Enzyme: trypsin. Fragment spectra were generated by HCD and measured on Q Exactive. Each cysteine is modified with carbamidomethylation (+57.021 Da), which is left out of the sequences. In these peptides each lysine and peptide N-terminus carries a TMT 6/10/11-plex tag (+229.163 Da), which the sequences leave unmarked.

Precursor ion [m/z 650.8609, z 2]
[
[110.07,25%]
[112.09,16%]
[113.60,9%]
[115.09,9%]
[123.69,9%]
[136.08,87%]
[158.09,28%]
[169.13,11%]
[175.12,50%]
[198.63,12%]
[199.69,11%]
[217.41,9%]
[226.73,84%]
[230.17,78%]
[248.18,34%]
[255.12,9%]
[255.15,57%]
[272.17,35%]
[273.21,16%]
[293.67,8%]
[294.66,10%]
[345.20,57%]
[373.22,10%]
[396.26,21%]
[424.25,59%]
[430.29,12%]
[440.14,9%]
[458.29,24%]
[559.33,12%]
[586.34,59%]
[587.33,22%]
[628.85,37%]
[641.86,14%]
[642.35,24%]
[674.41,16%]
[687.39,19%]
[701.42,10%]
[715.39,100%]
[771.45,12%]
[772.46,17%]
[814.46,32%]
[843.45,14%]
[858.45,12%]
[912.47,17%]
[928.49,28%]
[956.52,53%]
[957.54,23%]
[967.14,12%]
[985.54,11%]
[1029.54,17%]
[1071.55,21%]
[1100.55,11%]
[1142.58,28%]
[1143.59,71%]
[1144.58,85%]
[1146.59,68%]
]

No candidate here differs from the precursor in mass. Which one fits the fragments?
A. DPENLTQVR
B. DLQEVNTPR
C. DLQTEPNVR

Answer: B (DLQEVNTPR).

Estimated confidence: very high, 99%
Explained peaks: 112.09 [immonium R-NH3], 158.09 [y(1)-NH3], 175.12 [y(1)], 230.17 [intact tag], 255.15 [y(2)-NH3], 272.17 [y(2)], 293.67 [y(5)++], 345.20 [b(1)], 373.22 [y(3)], 430.29 [a(2)], 458.29 [b(2)], 586.34 [b(3)], 641.86 [precursor-H2O++], 642.35 [precursor-NH3++], 687.39 [a(4)], 715.39 [b(4)], 814.46 [b(5)], 843.45 [y(7)], 928.49 [b(6)], 956.52 [y(8)], 957.54 [y(8) M+1], 1029.54 [b(7)]